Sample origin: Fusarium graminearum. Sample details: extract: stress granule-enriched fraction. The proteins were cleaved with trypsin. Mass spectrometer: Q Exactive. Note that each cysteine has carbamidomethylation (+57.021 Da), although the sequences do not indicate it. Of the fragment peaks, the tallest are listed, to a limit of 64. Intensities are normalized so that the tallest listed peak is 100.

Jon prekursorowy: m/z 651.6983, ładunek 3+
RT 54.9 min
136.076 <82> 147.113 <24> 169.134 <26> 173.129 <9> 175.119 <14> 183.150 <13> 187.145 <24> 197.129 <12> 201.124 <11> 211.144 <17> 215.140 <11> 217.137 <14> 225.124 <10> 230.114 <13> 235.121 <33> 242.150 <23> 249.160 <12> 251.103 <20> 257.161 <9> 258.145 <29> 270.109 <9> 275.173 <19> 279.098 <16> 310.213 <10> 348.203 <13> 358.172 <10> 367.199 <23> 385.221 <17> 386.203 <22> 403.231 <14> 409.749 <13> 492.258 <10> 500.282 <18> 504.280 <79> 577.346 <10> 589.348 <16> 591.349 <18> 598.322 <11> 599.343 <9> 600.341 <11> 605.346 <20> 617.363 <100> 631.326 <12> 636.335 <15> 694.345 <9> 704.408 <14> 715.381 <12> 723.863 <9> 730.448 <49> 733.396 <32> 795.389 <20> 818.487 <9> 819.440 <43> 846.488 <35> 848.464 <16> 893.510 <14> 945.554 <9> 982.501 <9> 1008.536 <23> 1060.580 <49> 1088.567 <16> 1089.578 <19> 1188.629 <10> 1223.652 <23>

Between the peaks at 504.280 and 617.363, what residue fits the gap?
The residue matching the gap of 113.083 is leucine or isoleucine (L/I), residue mass 113.084.

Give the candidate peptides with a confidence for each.
LQPHISGLVDYIITQQK (confidence 99%)

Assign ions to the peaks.
136.08: Imm-Y; 147.11: y1; 173.13: int. IS-CO; 187.15: int. IT-CO; 197.13: int. IT-H2O; 201.12: int. IS; 215.14: int. IT; 225.12: b2-NH3; 230.11: int. TQ; 235.12: int. PH; 242.15: b2; 251.10: int. DY-CO; 257.16: y2-H2O; 258.15: y2-NH3; 275.17: y2; 279.10: int. DY; 348.20: int. PHI; 358.17: int. TQQ; 385.22: y3-H2O; 386.20: y3-NH3; 403.23: y3; 492.26: int. PHISG; 504.28: y4; 589.35: b5; 600.34: y5-NH3; 605.35: int. PHISGL; 617.36: y5; 730.45: y6; 733.40: b7; 818.49: a8; 846.49: b8; 893.51: y7; 945.55: b9; 1008.54: y8; 1060.58: b10; 1223.65: b11